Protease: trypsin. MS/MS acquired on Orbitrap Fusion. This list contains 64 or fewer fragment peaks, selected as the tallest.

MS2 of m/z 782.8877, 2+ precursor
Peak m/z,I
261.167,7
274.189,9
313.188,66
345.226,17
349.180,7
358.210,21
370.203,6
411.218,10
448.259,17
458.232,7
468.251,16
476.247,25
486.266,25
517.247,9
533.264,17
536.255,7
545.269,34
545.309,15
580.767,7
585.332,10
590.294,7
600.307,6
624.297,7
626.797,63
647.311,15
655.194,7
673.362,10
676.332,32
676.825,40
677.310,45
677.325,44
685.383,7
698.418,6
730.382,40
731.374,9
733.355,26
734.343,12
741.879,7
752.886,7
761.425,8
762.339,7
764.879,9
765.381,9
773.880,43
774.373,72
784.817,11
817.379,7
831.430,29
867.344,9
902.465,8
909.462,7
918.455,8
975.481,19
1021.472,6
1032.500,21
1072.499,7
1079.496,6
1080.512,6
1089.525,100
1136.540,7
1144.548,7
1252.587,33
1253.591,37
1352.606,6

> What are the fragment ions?
358.210 → y3
486.266 → y4
585.332 → y5
698.418 → y6
902.465 → y8
1136.540 → y10
1352.606 → y12
676.825 → y12²⁺
867.344 → b8
1079.496 → b10
468.251 → y4-H2O
1032.500 → y9-NH3
624.297 → y11-H2O²⁺
411.218 → b4-H2O
773.880 → precursor-H2O²⁺
774.373 → precursor-NH3²⁺
677.325 → y12²⁺ 13C

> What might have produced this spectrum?
* LVSESM(+15.99)GM(+15.99)IVQPNK 99%

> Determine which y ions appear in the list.
y3, y4, y5, y6, y8, y10 and y12.

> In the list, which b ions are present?
b8 and b10.

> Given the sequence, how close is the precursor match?
Expected m/z 782.8891; deviation -1.8 ppm.

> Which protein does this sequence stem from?
2-isopropylmalate synthase (SAMN02927916_2037, A0ABY0LNF0, Flavobacterium anhuiense), residues 272 to 285; number of other genes with the same peptide: 1.